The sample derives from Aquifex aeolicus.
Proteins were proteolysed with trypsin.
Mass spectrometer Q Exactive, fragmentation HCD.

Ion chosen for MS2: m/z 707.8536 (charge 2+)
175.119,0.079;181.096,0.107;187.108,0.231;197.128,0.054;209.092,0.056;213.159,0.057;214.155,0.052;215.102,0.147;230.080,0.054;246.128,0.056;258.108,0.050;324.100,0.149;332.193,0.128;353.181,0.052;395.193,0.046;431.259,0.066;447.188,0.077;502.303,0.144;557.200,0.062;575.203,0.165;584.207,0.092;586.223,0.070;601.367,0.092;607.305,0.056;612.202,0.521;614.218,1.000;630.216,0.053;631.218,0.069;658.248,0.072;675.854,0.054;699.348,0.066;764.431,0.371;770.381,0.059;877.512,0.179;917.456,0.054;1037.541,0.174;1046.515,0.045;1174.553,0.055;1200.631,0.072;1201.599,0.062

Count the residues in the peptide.
It has 12 residues.

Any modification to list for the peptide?
Affirmative: carbamidomethylation on C4.

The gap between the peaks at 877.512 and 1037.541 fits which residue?
The observed gap, 160.029, agrees with the residue mass of cysteine (C) with carbamidomethylation, 160.031.

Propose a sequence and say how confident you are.
DVYC[Carbamidomethyl]IYVAVGQK
Probability: 99%

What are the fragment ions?
y7 = 764.431, a2 = 187.108, y8 = 877.512, y9 = 1037.541, b2 = 215.102, y5 = 502.303, y3 = 332.193, y6 = 601.367, y4 = 431.259, parent-NH3^2 = 699.348

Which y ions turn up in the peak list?
y3, y4, y5, y6, y7, y8 and y9.

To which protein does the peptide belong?
ATP synthase subunit alpha (atpA, O66907), residues 191 to 202.